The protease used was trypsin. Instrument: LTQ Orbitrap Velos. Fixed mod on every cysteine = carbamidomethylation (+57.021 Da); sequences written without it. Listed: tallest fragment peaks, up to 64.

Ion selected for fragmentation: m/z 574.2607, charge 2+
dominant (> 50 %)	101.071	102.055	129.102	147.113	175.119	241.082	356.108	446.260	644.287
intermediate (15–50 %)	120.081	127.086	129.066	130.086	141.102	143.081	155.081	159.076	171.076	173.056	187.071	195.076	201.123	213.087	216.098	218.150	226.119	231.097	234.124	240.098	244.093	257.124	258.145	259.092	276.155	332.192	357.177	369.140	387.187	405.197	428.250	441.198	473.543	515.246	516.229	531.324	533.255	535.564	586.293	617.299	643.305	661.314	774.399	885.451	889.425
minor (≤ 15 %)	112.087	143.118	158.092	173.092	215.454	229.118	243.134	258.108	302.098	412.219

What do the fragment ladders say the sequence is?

A neutral mass of 1146.507 Da follows from the precursor at m/z 574.2607 with charge 2+.

The y series goes from the C-terminus, and its starting value is water plus a proton (19.018):
y1 147.113: +128.095 = K
y2 276.155: +129.042 = E
y3 405.197: +129.042 = E
y4 533.255: +128.058 = Q
y5 661.314: +128.059 = Q
y6 774.399: +113.085 = L/I
y7 889.425: +115.026 = D
Remainder from the last y ion to MH+: 258.09 = maybe E + E

The steps fix [258.09 Da]DLQQEEK, where a mass stands for residues that they leave open. I and L are not distinguished.

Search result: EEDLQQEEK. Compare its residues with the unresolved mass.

EE weighs 258.085, for the gap of 258.09.
The whole peptide comes to 1146.504 Da, against 1146.507 measured.

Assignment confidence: 99%
Ions assigned: 101.071 [Q immonium] | 102.055 [a1] | 129.102 [y1-H2O] | 130.086 [y1-NH3] | 147.113 [y1] | 201.123 [internal-DL-CO] | 229.118 [internal-DL] | 231.097 [a2] | 240.098 [internal-QE-H2O] | 241.082 [b2-H2O] | 257.124 [internal-QQ] | 258.108 [internal-QE] | 258.145 [y2-H2O] | 259.092 [b2] | 276.155 [y2] | 356.108 [b3-H2O] | 357.177 [internal-DLQ] | 387.187 [y3-H2O] | 405.197 [y3] | 515.246 [y4-H2O] | 516.229 [y4-NH3] | 533.255 [y4] | 643.305 [y5-H2O] | 644.287 [y5-NH3] | 661.314 [y5] | 774.399 [y6] | 889.425 [y7]